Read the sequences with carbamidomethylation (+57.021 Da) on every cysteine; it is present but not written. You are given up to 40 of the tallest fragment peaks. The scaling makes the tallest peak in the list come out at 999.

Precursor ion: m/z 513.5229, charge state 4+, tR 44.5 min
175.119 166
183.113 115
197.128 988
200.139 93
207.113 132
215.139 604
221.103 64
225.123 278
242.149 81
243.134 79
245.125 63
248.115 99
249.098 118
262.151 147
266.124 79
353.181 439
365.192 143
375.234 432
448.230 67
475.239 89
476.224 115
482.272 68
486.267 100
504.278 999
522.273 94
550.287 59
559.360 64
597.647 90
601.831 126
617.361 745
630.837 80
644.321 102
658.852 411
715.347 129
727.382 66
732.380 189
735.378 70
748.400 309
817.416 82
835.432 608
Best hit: EIQVQHPAAK(+114.04)SMIEISR
Confidence: 99%
Modifications: a diglycine remnant of ubiquitin on K10; Molecular formula: C87H147N27O28S; From protein: T-complex protein 1 subunit gamma (Cct3, P80318); Species: Mus musculus; Neutral mass: 2050.062 Da
Assigned peaks: y4 (504.278) | y5 (617.361) | y7 (835.432) | a2 (215.139) | b3-H2O (353.181) | y3 (375.234) | y11++ (658.852) | y6 (748.400) | b2-H2O (225.123) | y1 (175.119) | y2 (262.151) | int. VQH (365.192) | y4-H2O (486.267) | y7-H2O (817.416) | int. IQ (242.149) | int. QH (266.124) | b2 (243.134) | b6 (735.378) | int. PAAK(+114.04) (482.272) | y12++ (727.382) | y2-NH3 (245.125)

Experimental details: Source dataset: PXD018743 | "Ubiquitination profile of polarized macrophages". The sample was prepared from Mus musculus. Sample details: material: macrophages; treatment: lipopolysaccharide; extract: K-ε-GG ubiquitin remnant peptide enrichment. The sample was digested using trypsin. Measured on Q Exactive (HCD).